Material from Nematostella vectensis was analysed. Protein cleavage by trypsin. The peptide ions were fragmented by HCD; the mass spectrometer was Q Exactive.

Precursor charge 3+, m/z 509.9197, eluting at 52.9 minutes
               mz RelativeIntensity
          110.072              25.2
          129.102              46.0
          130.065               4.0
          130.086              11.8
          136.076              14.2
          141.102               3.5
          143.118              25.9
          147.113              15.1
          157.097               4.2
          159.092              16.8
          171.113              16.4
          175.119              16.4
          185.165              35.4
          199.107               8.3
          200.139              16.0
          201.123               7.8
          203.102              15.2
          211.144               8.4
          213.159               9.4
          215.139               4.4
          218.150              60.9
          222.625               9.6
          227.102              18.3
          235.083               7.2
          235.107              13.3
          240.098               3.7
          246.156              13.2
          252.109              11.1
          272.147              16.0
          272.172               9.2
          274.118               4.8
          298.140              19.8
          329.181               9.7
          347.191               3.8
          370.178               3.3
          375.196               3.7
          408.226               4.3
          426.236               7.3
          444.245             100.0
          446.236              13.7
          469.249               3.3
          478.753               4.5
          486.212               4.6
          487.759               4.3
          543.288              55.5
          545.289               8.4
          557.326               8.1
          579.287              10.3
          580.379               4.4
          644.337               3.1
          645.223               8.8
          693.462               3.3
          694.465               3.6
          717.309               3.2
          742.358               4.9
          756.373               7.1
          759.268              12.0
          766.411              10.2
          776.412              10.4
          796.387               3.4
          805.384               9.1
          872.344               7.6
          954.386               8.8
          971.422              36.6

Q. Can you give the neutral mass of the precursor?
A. The expression (m/z − 1.00728) × 3 evaluates to 1526.737 Da.

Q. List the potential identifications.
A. VLNHDYNDIPEAK, firm, 99%

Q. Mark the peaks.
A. 110.072: H immonium, 129.102: y1-H2O, 130.086: y1-NH3, 136.076: Y immonium, 147.113: y1, 185.165: a2, 199.107: int(PE-CO), 200.139: y2-H2O, 201.123: y2-NH3, 211.144: int(IP), 213.159: b2, 218.150: y2, 222.625: y4^2, 227.102: int(PE), 252.109: int(NH), 298.140: int(PEA), 329.181: y3-H2O, 347.191: y3, 426.236: y4-H2O, 444.245: y4, 486.212: b8^2, 557.326: y5, 579.287: b5, 742.358: b6, 954.386: b8-NH3, 971.422: b8

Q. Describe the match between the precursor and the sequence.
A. The deviation from the calculated m/z of 509.9195 is +0.5 ppm.